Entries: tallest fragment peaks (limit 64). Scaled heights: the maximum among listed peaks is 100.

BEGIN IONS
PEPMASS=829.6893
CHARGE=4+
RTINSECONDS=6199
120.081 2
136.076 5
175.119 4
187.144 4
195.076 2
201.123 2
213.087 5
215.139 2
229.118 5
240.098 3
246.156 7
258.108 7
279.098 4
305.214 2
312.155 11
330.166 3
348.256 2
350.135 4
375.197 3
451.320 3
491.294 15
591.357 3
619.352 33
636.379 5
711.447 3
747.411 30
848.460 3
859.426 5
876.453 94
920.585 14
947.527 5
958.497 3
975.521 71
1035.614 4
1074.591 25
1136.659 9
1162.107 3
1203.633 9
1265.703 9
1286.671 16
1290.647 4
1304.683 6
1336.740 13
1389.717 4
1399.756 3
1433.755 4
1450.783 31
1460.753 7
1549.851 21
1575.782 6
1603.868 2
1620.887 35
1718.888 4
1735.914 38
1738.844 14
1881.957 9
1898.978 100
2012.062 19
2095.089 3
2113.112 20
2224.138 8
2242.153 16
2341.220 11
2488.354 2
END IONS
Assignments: 136.076 -> imm Y; 175.119 -> y1+; 187.144 -> internal-TI-CO; 201.123 -> internal-EV-CO; 215.139 -> internal-TI; 229.118 -> internal-EV; 240.098 -> internal-QE-H2O; 246.156 -> y2+; 258.108 -> internal-QE; 279.098 -> internal-YD; 305.214 -> cleaved tag; 312.155 -> internal-VET-H2O; 330.166 -> internal-VET; 350.135 -> internal-YDA; 375.197 -> y3+; 491.294 -> b1+; 591.357 -> a2+; 619.352 -> b2+; 747.411 -> b3+; 848.460 -> a4+; 859.426 -> b4-NH3+; 876.453 -> b4+; 920.585 -> y5+; 947.527 -> a5+; 958.497 -> b5-NH3+; 975.521 -> b5+; 1035.614 -> y6+; 1074.591 -> b6+; 1136.659 -> y7+; 1162.107 -> y18-H2O++; 1203.633 -> b7+; 1265.703 -> y8+; 1286.671 -> b8-H2O+; 1304.683 -> b8+; 1336.740 -> y9+; 1399.756 -> b9-H2O+; 1433.755 -> y10-NH3+; 1450.783 -> y10+; 1549.851 -> y11+; 1603.868 -> y12-NH3+; 1620.887 -> y12+; 1718.888 -> y13-NH3+; 1735.914 -> y13+; 1881.957 -> y14-NH3+; 1898.978 -> y14+; 2012.062 -> y15+; 2095.089 -> y16-H2O+; 2113.112 -> y16+; 2224.138 -> y17-H2O+; 2242.153 -> y17+; 2341.220 -> y18+
ID: (+304.21)-WQQEVVETIYDAVNAETDK(+304.21)IEAR
Certainty: confident
Other possibilities: -
Bond coverage: 21 of 22
Precursor neutral mass: 3314.728 Da
Order not shown by the fragments: K19-I20

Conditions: This sample is of Rattus norvegicus origin. Sample conditions: material: hippocampus; time: aged (70 weeks old at start); tmt mix: ethanol gavage and water gavage rats; fraction: 22. Enzymatic digestion was performed using trypsin. Acquisition instrument: Q Exactive HF.